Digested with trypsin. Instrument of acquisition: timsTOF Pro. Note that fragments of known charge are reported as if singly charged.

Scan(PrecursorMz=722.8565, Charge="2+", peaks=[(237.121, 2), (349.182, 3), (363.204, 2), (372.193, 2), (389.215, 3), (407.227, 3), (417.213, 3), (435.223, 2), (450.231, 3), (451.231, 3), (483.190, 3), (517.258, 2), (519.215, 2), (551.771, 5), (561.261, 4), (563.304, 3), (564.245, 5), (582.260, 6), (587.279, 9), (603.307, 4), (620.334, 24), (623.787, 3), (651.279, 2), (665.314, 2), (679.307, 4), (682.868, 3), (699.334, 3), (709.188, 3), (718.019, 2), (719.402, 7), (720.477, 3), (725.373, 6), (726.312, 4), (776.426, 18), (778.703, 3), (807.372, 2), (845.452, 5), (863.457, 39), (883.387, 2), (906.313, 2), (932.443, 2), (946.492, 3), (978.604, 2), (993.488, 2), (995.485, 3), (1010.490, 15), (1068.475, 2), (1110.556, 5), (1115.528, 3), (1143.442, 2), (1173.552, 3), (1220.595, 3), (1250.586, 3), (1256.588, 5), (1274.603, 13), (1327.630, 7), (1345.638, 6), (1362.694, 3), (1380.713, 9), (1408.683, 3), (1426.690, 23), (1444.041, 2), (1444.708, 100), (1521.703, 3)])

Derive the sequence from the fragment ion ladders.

Given a precursor m/z of 722.8565 and a charge of 2+, the neutral mass equals 1443.698 Da.

The y series goes from the C-terminus, and its starting value is water plus a proton (19.018):
y? 349.182: +330.164 = an unassigned stretch
y? 450.231: +101.049 = T
y? 620.334: +170.103 = maybe A + V, or G + L/I; order not shown
y? 719.402: +99.068 = V
y? 776.426: +57.024 = G
y? 863.457: +87.031 = S
y? 1010.490: +147.033 = M(+15.99)
y? 1173.552: +163.062 = Y
y? 1274.603: +101.051 = T
y? 1345.638: +71.035 = A
From the last y ion to the whole peptide (MH+): 99.07 = V

Reading from the N-terminal end, the b series starts at a proton (1.007):
b? 435.223: +434.216 = an unassigned stretch
b? 582.260: +147.037 = M(+15.99)
b? 726.312: +144.052 = maybe G + S; order not shown
b? 995.485: +269.173 = maybe L/I + R; order not shown

Combined: VATYM(ox)SGV{170.103}T{330.164}. These steps give only the mass of each gap.

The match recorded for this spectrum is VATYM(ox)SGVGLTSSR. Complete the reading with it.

- GL: calculated 170.106, observed 170.103
- SSR: calculated 330.165, observed 330.164
Calculated mass 1443.703 Da; observed 1443.698 Da.

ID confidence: 99%
Labelled peaks:
- 349.182: y3
- 407.227: a4
- 417.213: b4-H2O
- 435.223: b4
- 450.231: y4
- 483.190: internal-ATYM(ox)
- 564.245: b5-H2O
- 582.260: b5
- 587.279: y11++
- 603.307: y6-NH3
- 620.334: y6
- 651.279: b6-H2O
- 719.402: y7
- 726.312: b7
- 776.426: y8
- 807.372: b8-H2O
- 845.452: y9-H2O
- 863.457: y9
- 946.492: y10-CH4SO
- 995.485: b10
- 1010.490: y10
- 1173.552: y11
- 1256.588: y12-H2O
- 1274.603: y12
- 1327.630: y13-H2O
- 1345.638: y13
- 1444.708: precursor